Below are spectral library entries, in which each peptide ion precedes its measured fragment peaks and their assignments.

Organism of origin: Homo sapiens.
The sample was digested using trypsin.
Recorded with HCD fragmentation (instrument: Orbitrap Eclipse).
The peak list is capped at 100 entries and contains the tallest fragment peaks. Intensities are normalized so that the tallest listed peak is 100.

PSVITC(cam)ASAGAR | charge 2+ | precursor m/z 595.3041
x: 110.070 h: 87
x: 116.016 h: 6
x: 120.080 h: 23
x: 129.101 h: 45
x: 130.085 h: 14
x: 133.042 h: 33 label: C(cam) immonium
x: 136.075 h: 40
x: 147.112 h: 14
x: 157.096 h: 11 label: a2
x: 167.080 h: 16 label: b2-H2O
x: 171.075 h: 8
x: 175.118 h: 6 label: y1
x: 178.063 h: 6
x: 181.096 h: 9
x: 185.091 h: 24 label: b2
x: 199.107 h: 7
x: 207.087 h: 7
x: 223.107 h: 5
x: 226.118 h: 20
x: 227.102 h: 7
x: 235.082 h: 7
x: 237.123 h: 11
x: 243.144 h: 6
x: 245.113 h: 5
x: 246.126 h: 9
x: 252.108 h: 22
x: 262.139 h: 32
x: 266.150 h: 25 label: b3-H2O
x: 268.128 h: 8
x: 273.134 h: 25
x: 280.111 h: 7
x: 284.160 h: 37 label: b3
x: 301.129 h: 30
x: 324.100 h: 6
x: 339.141 h: 7
x: 342.128 h: 18
x: 349.147 h: 8
x: 352.141 h: 10
x: 360.141 h: 5
x: 369.248 h: 13 label: a4
x: 373.179 h: 9
x: 391.180 h: 5
x: 397.244 h: 9 label: b4
x: 401.163 h: 5
x: 403.657 h: 10
x: 422.148 h: 7
x: 438.170 h: 5
x: 461.162 h: 7
x: 461.247 h: 7 label: y5
x: 469.672 h: 6
x: 470.224 h: 12
x: 483.673 h: 15
x: 484.187 h: 6
x: 488.235 h: 68
x: 502.208 h: 7
x: 518.183 h: 10
x: 519.239 h: 7
x: 526.218 h: 17
x: 532.284 h: 12 label: y6
x: 535.204 h: 8
x: 540.214 h: 11
x: 576.740 h: 9
x: 581.734 h: 15
x: 584.294 h: 8
x: 585.239 h: 14
x: 589.593 h: 6
x: 590.738 h: 12
x: 591.499 h: 11
x: 600.768 h: 7
x: 603.251 h: 9
x: 616.328 h: 14
x: 646.277 h: 11
x: 651.296 h: 10
x: 658.273 h: 13
x: 661.750 h: 7
x: 663.267 h: 7
x: 672.272 h: 15
x: 680.781 h: 6
x: 692.314 h: 34 label: y7
x: 721.358 h: 5
x: 722.379 h: 6
x: 730.372 h: 17
x: 731.346 h: 6
x: 743.280 h: 5
x: 763.285 h: 8
x: 779.324 h: 6
x: 787.862 h: 5
x: 793.362 h: 100 label: y8
x: 822.407 h: 5
x: 877.439 h: 18
x: 892.330 h: 9
x: 906.445 h: 65 label: y9
x: 932.483 h: 6
x: 996.479 h: 5
x: 1005.513 h: 28 label: y10
x: 1020.438 h: 6
x: 1037.471 h: 18
x: 1046.401 h: 7
x: 1092.545 h: 30 label: y11
x: 1200.530 h: 9
ID confidence: 99%